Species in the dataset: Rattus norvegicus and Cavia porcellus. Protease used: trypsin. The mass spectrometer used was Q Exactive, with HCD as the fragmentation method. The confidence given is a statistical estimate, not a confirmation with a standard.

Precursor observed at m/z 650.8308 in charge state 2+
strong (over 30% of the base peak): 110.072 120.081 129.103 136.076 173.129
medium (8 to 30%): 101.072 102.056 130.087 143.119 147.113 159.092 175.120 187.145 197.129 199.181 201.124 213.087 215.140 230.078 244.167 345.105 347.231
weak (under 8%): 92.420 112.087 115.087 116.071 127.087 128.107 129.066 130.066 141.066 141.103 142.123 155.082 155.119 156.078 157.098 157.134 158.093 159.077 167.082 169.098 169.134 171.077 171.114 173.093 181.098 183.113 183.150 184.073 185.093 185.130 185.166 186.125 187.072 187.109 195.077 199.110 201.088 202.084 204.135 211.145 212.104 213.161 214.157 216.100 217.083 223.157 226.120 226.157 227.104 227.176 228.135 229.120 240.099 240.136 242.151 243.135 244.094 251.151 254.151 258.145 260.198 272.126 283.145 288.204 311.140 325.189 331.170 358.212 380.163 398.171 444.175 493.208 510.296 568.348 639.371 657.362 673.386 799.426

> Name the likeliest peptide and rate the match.
TVNDDVFYSLK
How sure: near certain
Competing matches: none in contention

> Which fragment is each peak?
{"147.113": "y1", "260.198": "y2", "347.231": "y3", "510.296": "y4", "657.362": "y5", "201.124": "b2", "129.103": "y1-18", "130.087": "y1-17", "183.113": "b2-18", "173.129": "a2", "345.105": "internal NDD", "380.163": "internal FYS-18", "398.171": "internal FYS", "444.175": "internal VNDD", "120.081": "F immonium", "136.076": "Y immonium"}

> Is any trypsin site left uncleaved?
No missed sites.

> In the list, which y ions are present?
y1, y2, y3, y4 and y5.

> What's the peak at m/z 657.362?
m/z 657.362 is identified as y5, representing the last 5 residues (FYSLK), charge 1+.